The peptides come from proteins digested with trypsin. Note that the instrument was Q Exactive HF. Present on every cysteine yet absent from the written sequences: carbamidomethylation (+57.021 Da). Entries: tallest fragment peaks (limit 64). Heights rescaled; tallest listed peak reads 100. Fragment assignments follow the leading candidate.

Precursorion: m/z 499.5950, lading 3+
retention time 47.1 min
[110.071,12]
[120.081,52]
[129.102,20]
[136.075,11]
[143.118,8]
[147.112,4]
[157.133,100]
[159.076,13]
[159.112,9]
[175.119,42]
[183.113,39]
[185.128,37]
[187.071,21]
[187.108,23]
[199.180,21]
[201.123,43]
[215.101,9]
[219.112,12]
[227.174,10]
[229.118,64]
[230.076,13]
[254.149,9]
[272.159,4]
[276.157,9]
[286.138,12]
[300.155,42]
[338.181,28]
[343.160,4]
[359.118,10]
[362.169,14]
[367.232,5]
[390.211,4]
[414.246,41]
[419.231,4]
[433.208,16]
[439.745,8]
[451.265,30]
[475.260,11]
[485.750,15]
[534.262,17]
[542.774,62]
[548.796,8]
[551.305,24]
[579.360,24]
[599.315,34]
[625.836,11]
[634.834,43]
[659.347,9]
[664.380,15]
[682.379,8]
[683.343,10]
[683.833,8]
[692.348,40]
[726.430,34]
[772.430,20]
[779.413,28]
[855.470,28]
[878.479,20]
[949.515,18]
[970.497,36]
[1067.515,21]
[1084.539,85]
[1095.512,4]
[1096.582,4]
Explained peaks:
175.119  y1
338.181  y2
451.265  y3
579.360  y4
726.430  y5
855.470  y6
970.497  y7
485.750  y7²⁺
1084.539  y8
542.774  y8²⁺
599.315  y9²⁺
634.834  y10²⁺
692.348  y11²⁺
229.118  b2
300.155  b3
419.231  y6-H2O²⁺
1067.515  y8-NH3
534.262  y8-NH3²⁺
683.343  y11-H2O²⁺
683.833  y11-NH3²⁺
201.123  a2
272.159  a3
159.076  int DA-CO
187.071  int DA
230.076  int ND
343.160  int IND
359.118  int NDE
120.081  imm F
136.075  imm Y
Top hit: LDAINDEFKLYR (99%)
Mods: none | Formula: C68H105N17O21 | Theoretical neutral mass: 1495.7671 Da | Backbone bonds with an ion: 11 of 11 | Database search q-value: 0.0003
Likely also present: IADVFAVDIHPAAR/3 at m/z 498.94, with b2 185.128, y4 414.246, y5 551.305, y7 779.413, y8 878.479, y9 949.515, y10 1096.582